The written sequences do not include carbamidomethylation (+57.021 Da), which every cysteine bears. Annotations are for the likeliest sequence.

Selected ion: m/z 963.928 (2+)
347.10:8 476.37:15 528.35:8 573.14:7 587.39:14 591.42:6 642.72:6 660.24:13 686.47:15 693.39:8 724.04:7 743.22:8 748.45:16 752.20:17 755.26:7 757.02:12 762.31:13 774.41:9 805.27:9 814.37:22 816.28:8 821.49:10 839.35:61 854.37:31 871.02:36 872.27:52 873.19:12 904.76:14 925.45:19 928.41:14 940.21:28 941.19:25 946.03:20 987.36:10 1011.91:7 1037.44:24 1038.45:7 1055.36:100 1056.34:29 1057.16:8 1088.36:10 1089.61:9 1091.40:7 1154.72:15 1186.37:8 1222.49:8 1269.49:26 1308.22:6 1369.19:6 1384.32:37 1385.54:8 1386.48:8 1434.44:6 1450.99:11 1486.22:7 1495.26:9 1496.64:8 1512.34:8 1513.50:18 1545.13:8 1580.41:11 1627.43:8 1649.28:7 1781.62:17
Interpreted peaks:
y3	347.10
y4	476.37
y9^2	528.35
y6	752.20
b7-18	755.26
y13^2	757.02
y14-18^2	805.27
y14^2	814.37
y7	839.35
b8-18	854.37
y15^2	871.02
b8	872.27
b8+i	873.19
y8	940.21
b9	987.36
y9-18	1037.44
y9	1055.36
y9+i	1056.34
b10	1088.36
y11	1269.49
y12	1384.32
b13-17	1434.44
b14	1580.41
y14	1627.43
Peptide call: SVLDQDDVDTSM[Oxidation]EESLK - 99%
PTMs: oxidation on M12
Monoisotopic mass: 1925.8412 Da
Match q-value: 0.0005
Protein's organism: Homo sapiens
Precursor neutral mass: 1925.841 Da
Order taken from the database: S1-V2, D7-V8, M12-E13, S15-K17

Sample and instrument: Sample source (organism): Homo sapiens. Conditions of this sample: strain: MCF-7; material: cells; extract: immunoprecipitate, in-gel trypsin digest. The peptides come from proteins digested with trypsin. Fragment masses are of low resolution, good to about 0.5 m/z.